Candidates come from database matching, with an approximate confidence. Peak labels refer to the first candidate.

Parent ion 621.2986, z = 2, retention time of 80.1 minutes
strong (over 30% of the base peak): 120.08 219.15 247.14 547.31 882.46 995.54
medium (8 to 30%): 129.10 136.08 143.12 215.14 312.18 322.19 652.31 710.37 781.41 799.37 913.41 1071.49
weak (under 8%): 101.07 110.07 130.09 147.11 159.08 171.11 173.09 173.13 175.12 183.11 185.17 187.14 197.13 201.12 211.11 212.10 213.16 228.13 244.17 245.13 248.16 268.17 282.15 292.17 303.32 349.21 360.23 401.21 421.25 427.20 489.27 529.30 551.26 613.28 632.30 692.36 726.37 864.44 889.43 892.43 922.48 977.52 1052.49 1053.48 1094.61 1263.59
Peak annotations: 120.08 = immonium F | 143.12 = a2 | 322.19 = y2 | 1071.49 = y9 | 652.31 = y5 | 799.37 = y6 | 913.41 = y7 | 175.12 = y1 | 171.11 = b2 | 228.13 = b3 | 551.26 = y4 | 1053.48 = y9-H2O
Likeliest peptide: GIGTNFTNDFR (98%)
Modified residues: none
Share of listed intensity explained: 22%
Backbone bonds with an ion: 8 of 10
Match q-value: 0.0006
Observed mass: 1240.583 Da
Cleavage: one end was not made by the enzyme

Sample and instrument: Digestion: trypsin. Fragmentation was carried out by HCD.